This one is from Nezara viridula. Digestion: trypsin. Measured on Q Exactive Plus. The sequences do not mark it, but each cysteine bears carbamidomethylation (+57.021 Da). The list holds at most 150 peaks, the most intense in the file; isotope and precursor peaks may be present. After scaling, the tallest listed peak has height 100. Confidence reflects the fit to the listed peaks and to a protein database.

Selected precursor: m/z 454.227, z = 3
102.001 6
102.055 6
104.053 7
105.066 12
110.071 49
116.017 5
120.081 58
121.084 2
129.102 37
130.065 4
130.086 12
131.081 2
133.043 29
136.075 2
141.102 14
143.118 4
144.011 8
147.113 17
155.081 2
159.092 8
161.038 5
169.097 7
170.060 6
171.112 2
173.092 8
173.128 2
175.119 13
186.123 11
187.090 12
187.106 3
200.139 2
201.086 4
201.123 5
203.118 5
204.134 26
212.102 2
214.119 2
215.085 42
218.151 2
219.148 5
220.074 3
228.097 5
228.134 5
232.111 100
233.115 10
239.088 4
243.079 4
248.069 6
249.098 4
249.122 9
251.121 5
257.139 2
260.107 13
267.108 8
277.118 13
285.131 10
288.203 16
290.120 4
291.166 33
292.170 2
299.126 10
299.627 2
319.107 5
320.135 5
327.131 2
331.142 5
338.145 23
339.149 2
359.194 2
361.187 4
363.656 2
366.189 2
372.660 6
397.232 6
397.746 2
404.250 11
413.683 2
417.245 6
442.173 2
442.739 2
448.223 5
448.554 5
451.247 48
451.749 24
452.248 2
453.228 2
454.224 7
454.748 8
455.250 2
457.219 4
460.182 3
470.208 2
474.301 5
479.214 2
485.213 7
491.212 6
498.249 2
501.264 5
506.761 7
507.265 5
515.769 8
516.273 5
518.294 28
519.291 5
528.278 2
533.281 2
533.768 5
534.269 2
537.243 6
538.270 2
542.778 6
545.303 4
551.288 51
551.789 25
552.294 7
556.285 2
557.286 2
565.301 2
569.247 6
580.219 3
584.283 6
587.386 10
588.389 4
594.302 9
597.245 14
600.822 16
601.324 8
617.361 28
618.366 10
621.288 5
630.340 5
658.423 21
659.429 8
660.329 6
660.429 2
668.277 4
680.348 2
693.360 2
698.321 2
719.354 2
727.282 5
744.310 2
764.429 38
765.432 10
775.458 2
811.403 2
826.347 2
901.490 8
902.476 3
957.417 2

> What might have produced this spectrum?
CVAEHFVNLSGK
Certainty: 0.99

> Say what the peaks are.
102.055 Imm-E; 110.071 Imm-H; 120.081 Imm-F; 121.084 Imm-F M+1; 129.102 y(1)-H2O; 130.086 y(1)-NH3; 133.043 a(1); 143.118 internal-VA-CO; 147.113 y(1); 171.112 internal-VA; 173.092 internal-AE-CO; 173.128 internal-LS-CO; 186.123 y(2)-H2O; 187.106 y(2)-NH3; 200.139 internal-NL-CO; 201.086 internal-AE; 201.123 internal-LS; 204.134 y(2); 214.119 internal-VN; 228.134 internal-NL; 232.111 a(2); 233.115 a(2) M+1; 249.098 internal-EH-H2O; 260.107 b(2); 267.108 internal-EH; 290.120 b(5)-H2O++; 291.166 y(3); 292.170 y(3) M+1; 299.126 b(5)++; 299.627 b(5)++ M+1; 320.135 internal-AEH-H2O; 331.142 b(3); 338.145 internal-AEH; 339.149 internal-AEH M+1; 361.187 internal-FVN; 363.656 b(6)-H2O++; 372.660 b(6)++; 404.250 y(4); 442.173 b(4)-H2O; 442.739 y(8)-NH3++; 448.223 prec-H2O+++; 448.554 prec-NH3+++; 451.247 y(8)++; 451.749 y(8)++ M+1; 452.248 y(8)++ M+2; 454.224 prec+++; 460.182 b(4); 470.208 b(8)-H2O++; 479.214 b(8)++; 485.213 internal-AEHF; 498.249 internal-HFVN; 501.264 y(5)-NH3; 506.761 y(9)-H2O++; 507.265 y(9)-H2O++ M+1; 515.769 y(9)++; 516.273 y(9)++ M+1; 518.294 y(5); 542.778 y(10)-NH3++; 551.288 y(10)++; 551.789 y(10)++ M+1; 552.294 y(10)++ M+2; 569.247 a(5); 597.245 b(5); 600.822 y(11)++; 601.324 y(11)++ M+1; 617.361 y(6); 618.366 y(6) M+1; 744.310 b(6); 764.429 y(7); 765.432 y(7) M+1; 901.490 y(8); 957.417 b(8)
Probably mixed in: FEVDPNDQEIR [z=3] - 175.119 y(1); 277.118 b(2); 288.203 y(2); 417.245 y(3); 491.212 b(4); 545.303 y(4); 660.329 y(5)